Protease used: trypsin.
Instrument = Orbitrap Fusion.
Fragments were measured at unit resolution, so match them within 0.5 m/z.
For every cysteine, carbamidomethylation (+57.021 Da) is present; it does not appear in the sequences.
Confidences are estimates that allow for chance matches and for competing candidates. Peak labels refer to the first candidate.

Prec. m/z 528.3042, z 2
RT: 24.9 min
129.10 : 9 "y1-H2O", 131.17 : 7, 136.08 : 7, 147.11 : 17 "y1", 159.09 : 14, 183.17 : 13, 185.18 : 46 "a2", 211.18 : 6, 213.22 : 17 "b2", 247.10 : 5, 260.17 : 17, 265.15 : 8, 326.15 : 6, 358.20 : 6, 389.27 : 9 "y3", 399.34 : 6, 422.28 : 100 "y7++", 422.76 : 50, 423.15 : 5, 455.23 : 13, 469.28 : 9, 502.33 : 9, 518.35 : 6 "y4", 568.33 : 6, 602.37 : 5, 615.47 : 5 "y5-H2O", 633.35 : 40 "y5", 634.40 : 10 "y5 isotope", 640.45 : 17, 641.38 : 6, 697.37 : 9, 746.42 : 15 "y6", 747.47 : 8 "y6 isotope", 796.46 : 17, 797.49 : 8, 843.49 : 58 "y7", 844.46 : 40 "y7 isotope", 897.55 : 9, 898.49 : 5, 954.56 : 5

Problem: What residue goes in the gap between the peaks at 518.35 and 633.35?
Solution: The step is 115.00; aspartate (D) has residue mass 115.03 and matches it.

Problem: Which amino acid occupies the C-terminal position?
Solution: Lysine, K.

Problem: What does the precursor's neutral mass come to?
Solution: The m/z less the proton mass (1.00728), all multiplied by 2, is 1054.594 Da.

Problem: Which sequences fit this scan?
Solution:
- LVPLDEIEK, probability 98%

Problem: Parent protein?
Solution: Peptidase (Nmar_1648, A9A1M9), residues 333 to 341.

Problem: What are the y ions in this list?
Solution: y1, y3, y4, y5, y6 and y7.

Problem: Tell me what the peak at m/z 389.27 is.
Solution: It is y3 at m/z 389.27: the last 3 residues (IEK), charge 1+.